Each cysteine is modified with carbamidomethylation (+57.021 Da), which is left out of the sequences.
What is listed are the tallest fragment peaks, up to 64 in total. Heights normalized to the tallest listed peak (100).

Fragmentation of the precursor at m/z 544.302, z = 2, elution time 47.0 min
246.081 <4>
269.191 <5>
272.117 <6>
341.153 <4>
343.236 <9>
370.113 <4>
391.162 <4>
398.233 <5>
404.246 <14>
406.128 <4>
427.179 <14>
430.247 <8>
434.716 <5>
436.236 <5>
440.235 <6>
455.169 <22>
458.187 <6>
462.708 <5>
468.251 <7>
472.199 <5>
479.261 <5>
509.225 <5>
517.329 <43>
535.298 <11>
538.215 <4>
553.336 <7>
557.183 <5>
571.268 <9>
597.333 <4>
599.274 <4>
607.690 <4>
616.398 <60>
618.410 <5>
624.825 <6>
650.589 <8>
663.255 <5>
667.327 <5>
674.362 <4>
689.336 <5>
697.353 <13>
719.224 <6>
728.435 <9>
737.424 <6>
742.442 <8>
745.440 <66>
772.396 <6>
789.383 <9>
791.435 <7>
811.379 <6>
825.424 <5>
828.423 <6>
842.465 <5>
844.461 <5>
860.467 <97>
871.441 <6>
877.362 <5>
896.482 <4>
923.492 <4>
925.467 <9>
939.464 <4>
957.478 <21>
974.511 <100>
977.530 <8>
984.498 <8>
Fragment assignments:
y(4)	404.246
y(5)	517.329
y(6)	616.398
y(7)	745.440
y(8)	860.467
y(9)	974.511
b(4)	472.199
b(5)	571.268
y(8)-H2O	842.465
y(9)-NH3	957.478
b(4)-NH3	455.169
b(6)-NH3	667.327
b(8)-NH3	811.379
b(9)-H2O	923.492
precursor-H2O 2+	535.298
internal NDEV	458.187
Top hit: LNDEVLSGLK (prob. 99%)
Chemical formula: C47H82N12O17
Matched intensity: 62%
Observed mass: 1086.589 Da
Order not fixed by the main ion series: S7-K10

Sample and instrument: Cleavage enzyme: trypsin. Data acquired on timsTOF Pro.